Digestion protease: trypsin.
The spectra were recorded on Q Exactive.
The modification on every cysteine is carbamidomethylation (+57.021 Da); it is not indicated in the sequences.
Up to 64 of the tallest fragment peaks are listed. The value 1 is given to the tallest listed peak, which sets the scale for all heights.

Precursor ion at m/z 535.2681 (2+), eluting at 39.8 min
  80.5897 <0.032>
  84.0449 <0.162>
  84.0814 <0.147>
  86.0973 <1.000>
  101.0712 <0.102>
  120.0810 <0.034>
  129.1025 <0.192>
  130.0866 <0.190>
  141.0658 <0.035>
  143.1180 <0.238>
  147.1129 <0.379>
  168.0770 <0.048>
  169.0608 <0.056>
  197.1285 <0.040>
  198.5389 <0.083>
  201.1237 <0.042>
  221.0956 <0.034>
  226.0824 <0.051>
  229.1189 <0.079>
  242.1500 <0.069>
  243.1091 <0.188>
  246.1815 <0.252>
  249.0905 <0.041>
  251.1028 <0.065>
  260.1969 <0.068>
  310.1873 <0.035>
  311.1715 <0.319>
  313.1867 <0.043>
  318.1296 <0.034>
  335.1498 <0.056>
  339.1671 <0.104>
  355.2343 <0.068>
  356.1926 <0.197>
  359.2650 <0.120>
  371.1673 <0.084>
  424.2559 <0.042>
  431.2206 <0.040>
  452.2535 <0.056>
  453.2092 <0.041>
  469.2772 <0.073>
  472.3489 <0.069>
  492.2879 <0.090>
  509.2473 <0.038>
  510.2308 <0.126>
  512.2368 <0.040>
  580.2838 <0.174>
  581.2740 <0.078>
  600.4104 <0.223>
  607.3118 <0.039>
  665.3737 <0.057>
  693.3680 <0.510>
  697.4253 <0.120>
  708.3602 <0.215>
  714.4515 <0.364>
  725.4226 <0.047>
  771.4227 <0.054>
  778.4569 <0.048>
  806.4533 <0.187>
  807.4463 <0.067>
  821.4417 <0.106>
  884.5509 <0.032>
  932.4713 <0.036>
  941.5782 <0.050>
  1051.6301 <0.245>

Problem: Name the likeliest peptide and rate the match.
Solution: M[Oxidation]TITDTMLK (confidence 0.99)

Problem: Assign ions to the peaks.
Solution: 147.1129 [y1] | 260.1969 [y2] | 492.2879 [y4] | 607.3118 [y5] | 708.3602 [y6] | 821.4417 [y7] | 249.0905 [b2] | 129.1025 [y1-H2O] | 130.0866 [y1-NH3] | 221.0956 [a2] | 318.1296 [TDT internal] | 84.0814 [imm(K-NH3)] | 86.0973 [imm(L/I)]
Further peaks fit a co-eluting peptide: QGGINGALIVK [z=2] - 243.1091 [b3] | 246.1815 [y2] | 356.1926 [b4] | 359.2650 [y3] | 472.3489 [y4] | 600.4104 [y6] | 714.4515 [y7] | 884.5509 [y9] | 941.5782 [y10]